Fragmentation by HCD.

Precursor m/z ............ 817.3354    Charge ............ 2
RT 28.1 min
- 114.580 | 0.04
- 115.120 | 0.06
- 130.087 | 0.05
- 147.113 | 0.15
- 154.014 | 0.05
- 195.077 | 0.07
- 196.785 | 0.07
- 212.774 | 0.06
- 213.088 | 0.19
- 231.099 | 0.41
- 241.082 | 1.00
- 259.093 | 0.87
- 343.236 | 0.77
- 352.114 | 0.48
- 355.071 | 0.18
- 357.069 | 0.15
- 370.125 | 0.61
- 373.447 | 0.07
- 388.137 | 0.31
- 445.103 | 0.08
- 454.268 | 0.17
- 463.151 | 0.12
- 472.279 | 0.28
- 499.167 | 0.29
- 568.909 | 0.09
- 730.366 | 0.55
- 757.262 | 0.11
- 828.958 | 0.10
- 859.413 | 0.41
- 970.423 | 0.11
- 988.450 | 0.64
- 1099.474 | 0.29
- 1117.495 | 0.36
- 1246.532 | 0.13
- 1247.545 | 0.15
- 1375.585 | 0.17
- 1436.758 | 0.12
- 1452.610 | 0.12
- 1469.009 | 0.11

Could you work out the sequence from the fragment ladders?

Precursor record: m/z 817.3354 | charge 2+ | neutral mass 1632.656 Da.

The y series is read from the C-terminus and starts from water plus a proton (19.018):
y1 147.113: +128.095 = K
y3 343.236: +196.123 = possibly P + V
y4 472.279: +129.043 = E
y6 730.366: +258.087 = possibly E + E
y7 859.413: +129.047 = E
y8 988.450: +129.037 = E
y9 1117.495: +129.045 = E
y10 1246.532: +129.037 = E
y11 1375.585: +129.053 = E
What remains between the final y ion and the whole peptide (MH+)? 258.08 = possibly E + E

b ladder, read from the N-terminal end, beginning with a proton (1.007):
b2 259.093: +258.086 = possibly E + E
b3 388.137: +129.044 = E

These singly charged ions give only part of the sequence: [258.086]EEEEE[258.087]E[196.123]K.

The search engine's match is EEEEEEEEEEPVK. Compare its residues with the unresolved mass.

258.086 Da is EE, whose residues add up to 258.085.
258.087 Da is EE, whose residues add up to 258.085.
196.123 Da is PV, whose residues add up to 196.121.
The whole peptide comes to 1632.653 Da, against 1632.656 measured.

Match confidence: high
Annotation:
mz,ion
130.09,y1-17
147.11,y1
231.10,a2
241.08,b2-18
259.09,b2
343.24,y3
370.13,b3-18
388.14,b3
454.27,y4-18
472.28,y4
499.17,b4-18
730.37,y6
757.26,b6-18
859.41,y7
988.45,y8
1099.47,y9-18
1117.50,y9
1246.53,y10
1247.55,y10 isotope
1375.59,y11